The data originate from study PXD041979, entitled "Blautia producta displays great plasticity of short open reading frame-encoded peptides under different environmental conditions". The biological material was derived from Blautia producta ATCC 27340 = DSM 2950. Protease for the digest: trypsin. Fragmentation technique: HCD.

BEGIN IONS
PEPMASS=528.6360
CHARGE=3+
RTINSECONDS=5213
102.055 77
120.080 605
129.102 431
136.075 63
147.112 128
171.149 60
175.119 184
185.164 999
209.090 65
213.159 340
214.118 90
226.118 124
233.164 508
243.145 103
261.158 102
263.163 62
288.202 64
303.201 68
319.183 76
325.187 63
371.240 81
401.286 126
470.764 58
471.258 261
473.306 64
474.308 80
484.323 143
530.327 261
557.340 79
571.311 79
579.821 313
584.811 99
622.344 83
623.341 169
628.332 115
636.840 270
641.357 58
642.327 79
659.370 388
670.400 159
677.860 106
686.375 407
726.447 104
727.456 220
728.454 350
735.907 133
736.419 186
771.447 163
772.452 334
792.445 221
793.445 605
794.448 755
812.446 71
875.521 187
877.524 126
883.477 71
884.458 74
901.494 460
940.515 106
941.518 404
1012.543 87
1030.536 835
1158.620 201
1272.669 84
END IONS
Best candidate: IVVNKEELEELLR
Confidence: confident
Molecular formula: C70H122N18O23 | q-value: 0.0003 | Protein: ATPase (GXM18_01960, A0ABX6J2R2) | Observed mass: 1582.886 Da | Order not shown by the fragments: none
Matched peaks: {"a2": 185.164, "y8": 1030.536, "y7": 901.494, "y11^2+": 686.375, "y5": 659.370, "b2": 213.159, "y6": 772.452, "y9^2+": 579.821, "y10^2+": 636.840, "y4": 530.327, "int. VNKE": 471.258, "precursor^2+": 792.445, "y1": 175.119, "y12^2+": 735.907, "y3": 401.286, "y10-NH3^2+": 628.332, "y11-NH3^2+": 677.860, "int. NK": 243.145, "int. VN": 214.118, "y10": 1272.669, "y9-NH3^2+": 571.311, "immonium E": 102.055, "b7": 812.446, "y7-H2O": 883.477, "y2": 288.202, "y5-H2O": 641.357}